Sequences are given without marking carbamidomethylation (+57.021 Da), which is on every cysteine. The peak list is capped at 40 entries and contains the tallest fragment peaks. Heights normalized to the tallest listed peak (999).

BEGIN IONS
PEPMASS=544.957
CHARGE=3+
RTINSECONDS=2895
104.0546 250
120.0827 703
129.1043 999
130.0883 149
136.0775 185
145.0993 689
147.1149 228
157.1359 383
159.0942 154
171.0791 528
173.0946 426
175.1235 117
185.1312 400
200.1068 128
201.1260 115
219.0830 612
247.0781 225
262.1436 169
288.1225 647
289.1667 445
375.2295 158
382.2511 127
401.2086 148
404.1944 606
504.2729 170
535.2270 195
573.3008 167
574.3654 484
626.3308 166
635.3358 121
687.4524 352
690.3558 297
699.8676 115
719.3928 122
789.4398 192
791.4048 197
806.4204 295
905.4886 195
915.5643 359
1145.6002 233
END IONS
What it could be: {"DMIKPGVTTWEIDK": "99%"}
Modified residues: none
Monoisotopic mass: 1631.8229 Da
Matched intensity: 34%
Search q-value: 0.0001
Protein: Methionine aminopeptidase (mapA, A0A2X0QEF2)
Residues: 32-45
Taxon: Brochothrix thermosphacta
Residues the ladder does not order: D1-M2, I3-K4, P5-T8
Labelled peaks: imm M = 104.05, y1-H2O = 129.10, y1-NH3 = 130.09, y1 = 147.11, imm W = 159.09, a2 = 219.08, b2 = 247.08, y2 = 262.14, y3 = 375.23, int(KPGV) = 382.25, y4 = 504.27, y10 2+ = 573.30, y5 = 690.36, y6 = 791.40, y10 = 1145.60
Probably mixed in: TADLISVQIK (2+, m/z 544.33): b2 = 173.09, b3 = 288.12, b4 = 401.21, y5 = 574.37, y6 = 687.45, y8 = 915.56

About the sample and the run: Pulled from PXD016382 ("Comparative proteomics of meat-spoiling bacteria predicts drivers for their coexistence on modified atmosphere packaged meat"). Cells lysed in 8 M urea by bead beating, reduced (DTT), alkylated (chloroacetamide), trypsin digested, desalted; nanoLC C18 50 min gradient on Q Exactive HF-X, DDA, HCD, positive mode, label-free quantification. Conditions of this sample: material: bacterial cells; medium: meat simulation medium; time: exponential growth phase. Digestion was done with trypsin. The fragmentation method was HCD, and the measurements were made on Q Exactive HF-X.